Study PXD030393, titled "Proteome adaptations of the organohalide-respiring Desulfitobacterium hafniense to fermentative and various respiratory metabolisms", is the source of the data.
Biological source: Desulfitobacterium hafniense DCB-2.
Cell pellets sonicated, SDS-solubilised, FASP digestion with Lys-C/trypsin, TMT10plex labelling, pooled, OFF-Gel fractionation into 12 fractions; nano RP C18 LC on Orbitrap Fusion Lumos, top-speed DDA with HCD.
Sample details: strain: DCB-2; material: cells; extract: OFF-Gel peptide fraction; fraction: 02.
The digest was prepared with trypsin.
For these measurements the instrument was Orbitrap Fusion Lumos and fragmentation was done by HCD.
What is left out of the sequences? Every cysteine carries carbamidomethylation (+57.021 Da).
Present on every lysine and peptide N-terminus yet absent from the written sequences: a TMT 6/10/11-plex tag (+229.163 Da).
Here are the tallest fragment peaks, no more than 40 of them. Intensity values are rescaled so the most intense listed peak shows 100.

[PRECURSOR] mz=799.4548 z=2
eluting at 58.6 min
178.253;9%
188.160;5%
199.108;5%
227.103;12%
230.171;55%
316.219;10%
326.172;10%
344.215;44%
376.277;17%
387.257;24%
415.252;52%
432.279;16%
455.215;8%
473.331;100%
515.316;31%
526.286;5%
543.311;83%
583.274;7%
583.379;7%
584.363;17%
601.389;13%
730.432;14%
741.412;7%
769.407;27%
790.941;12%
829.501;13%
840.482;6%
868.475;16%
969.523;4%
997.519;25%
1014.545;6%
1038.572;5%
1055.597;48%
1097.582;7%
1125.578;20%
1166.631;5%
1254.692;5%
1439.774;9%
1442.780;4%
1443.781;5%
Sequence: NAQPEVEQPK [secure]
Molecular formula: C64[13C]8H118N16[15N]2O22
Monoisotopic mass: 1596.8877 Da
Intensity explained: 93%
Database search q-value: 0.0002
Organism: Desulfitobacterium hafniense
Precursor neutral mass: 1596.895 Da
Order taken from the database: P4-E5
Marked peaks:
473.331: y2+
543.311: b3+
230.171: tag ion
415.252: b2+
1055.597: y7+
344.215: b1+
515.316: a3+
769.407: b5+
997.519: b7+
387.257: a2+
1125.578: b8+
584.363: y3-NH3+
376.277: y1+
868.475: b6+
730.432: y4+
829.501: y5+
601.389: y3+
227.103: internal-PE
790.941: precursor-NH3++
316.219: a1+
326.172: internal-PEV
455.215: internal-PEVE
583.379: y3-H2O+
741.412: a5+
1097.582: a8+
583.274: internal-PEVEQ
840.482: a6+
1254.692: y9+
199.108: internal-PE-CO
526.286: b3-NH3+
1166.631: y8-NH3+
1038.572: y7-NH3+
969.523: a7+